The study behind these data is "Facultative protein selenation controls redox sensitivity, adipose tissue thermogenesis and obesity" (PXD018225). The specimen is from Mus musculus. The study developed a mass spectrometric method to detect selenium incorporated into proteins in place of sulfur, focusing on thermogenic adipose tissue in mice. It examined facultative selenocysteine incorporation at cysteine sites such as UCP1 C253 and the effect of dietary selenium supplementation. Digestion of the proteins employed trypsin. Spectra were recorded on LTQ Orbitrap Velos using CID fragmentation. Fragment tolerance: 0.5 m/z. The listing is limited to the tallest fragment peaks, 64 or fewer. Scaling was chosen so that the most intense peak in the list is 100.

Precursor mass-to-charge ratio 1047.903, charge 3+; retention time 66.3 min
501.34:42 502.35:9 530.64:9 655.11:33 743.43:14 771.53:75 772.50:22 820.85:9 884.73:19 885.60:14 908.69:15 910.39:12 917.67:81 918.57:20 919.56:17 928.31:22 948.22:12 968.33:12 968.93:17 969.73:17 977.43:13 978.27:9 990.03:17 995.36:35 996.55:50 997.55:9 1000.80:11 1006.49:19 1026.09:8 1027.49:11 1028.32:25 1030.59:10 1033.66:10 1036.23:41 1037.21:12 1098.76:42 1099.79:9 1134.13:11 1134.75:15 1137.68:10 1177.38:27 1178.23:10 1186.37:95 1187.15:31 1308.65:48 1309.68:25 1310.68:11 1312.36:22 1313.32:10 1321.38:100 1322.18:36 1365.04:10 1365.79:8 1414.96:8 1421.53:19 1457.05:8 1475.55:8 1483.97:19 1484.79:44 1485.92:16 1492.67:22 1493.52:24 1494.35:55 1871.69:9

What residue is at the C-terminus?
R, arginine.

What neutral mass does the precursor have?
The m/z less the proton mass (1.00728), all multiplied by 3, is 3140.687 Da.

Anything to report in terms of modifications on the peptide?
Yes. Modification list: a TMT 6/10/11-plex tag on the N-terminus, a TMT 6/10/11-plex tag on K3 and N-ethylmaleimide on C6.

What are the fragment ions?
y4 (501.34), y17++ (917.67), y20++ (1137.68), y21++ (1186.37), y22++ (1365.04), y22+++ (910.39), y23++ (1421.53), y23+++ (948.22), b3 (771.53), b7 (1308.65), b7++ (655.11), b11++ (884.73), b12++ (928.31), b13++ (977.43), b15++ (1098.76), b16++ (1134.13), b20++ (1321.38), b23+++ (990.03), y17-H2O++ (908.69), b20-H2O++ (1312.36), b23-H2O++ (1475.55), y4 isotope (502.35), b3 isotope (772.50), b7 isotope (1309.68)

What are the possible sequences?
(+229.16)-ALK(+229.16)PPC(+125.05)DLSMQSVEIAGTTDGIRR 99%